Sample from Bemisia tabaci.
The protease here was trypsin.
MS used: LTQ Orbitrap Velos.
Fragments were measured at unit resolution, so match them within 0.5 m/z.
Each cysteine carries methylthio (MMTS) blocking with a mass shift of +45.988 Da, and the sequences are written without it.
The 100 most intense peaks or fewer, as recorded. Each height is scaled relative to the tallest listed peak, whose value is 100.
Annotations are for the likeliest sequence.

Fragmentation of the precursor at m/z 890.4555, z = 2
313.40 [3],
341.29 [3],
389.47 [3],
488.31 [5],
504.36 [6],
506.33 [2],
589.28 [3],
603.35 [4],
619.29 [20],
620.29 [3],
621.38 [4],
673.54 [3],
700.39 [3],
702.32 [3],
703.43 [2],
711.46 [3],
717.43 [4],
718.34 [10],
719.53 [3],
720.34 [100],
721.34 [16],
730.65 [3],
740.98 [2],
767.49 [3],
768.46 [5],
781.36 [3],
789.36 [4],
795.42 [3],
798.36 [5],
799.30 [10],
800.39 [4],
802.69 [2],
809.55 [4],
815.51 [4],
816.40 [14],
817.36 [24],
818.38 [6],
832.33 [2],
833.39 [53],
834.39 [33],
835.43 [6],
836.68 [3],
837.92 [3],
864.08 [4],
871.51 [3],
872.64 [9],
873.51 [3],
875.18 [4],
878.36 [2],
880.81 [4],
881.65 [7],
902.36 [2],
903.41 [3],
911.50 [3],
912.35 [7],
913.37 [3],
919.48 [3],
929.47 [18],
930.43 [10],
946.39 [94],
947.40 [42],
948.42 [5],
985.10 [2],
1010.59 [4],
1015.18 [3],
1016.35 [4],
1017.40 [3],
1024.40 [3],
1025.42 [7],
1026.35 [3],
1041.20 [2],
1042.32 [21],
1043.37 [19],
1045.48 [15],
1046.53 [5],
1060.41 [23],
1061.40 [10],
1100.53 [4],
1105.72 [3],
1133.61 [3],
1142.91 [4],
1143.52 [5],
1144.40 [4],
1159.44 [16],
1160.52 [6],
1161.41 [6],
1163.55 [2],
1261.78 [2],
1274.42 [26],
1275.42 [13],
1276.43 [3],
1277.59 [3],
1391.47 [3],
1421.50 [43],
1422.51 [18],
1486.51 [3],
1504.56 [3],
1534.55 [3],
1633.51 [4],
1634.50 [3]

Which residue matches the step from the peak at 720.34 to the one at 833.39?
Between the peaks lies a gap of 113.05, matching leucine or isoleucine (L/I), for which the residue mass is 113.08.

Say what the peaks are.
504.36 y4, 619.29 y5 +D, 720.34 y6 +T, 833.39 y7 +I, 946.39 y8 +L, 1045.48 y9 +V, 1159.44 y10 +N, 1274.42 y11 +D, 1421.50 y12 +F, 506.33 b5, 621.38 b6 +D, 1060.41 b10, 1391.47 b13 +TDD, 1504.56 b14 +I, 488.31 b5-H2O, 718.34 b7-NH3, 817.36 b8-NH3, 1042.32 b10-H2O, 1143.52 b11-H2O, 816.40 y7-NH3 or b8-H2O, 929.47 b9-H2O or y8-NH3, 620.29 y5 iso1, 719.53 b7-NH3 iso1, 721.34 y6 iso1, 1046.53 y9 iso1, 1061.40 b10 iso1, 1160.52 y10 iso1, 1275.42 y11 iso1, 1422.51 y12 iso1

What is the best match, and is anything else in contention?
{"SGTIFDNVLITDDIEK": "99%"}

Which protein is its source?
Calreticulin (BEMITA_LOCUS9608, A0A7S5LJX4), residues 321 to 336.

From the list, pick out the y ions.
y4, y5, y6, y7, y8, y9, y10, y11 and y12.

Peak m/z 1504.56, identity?
The signal at m/z 1504.56 is annotated b14: the first 14 residues (SGTIFDNVLITDDI), charge 1+.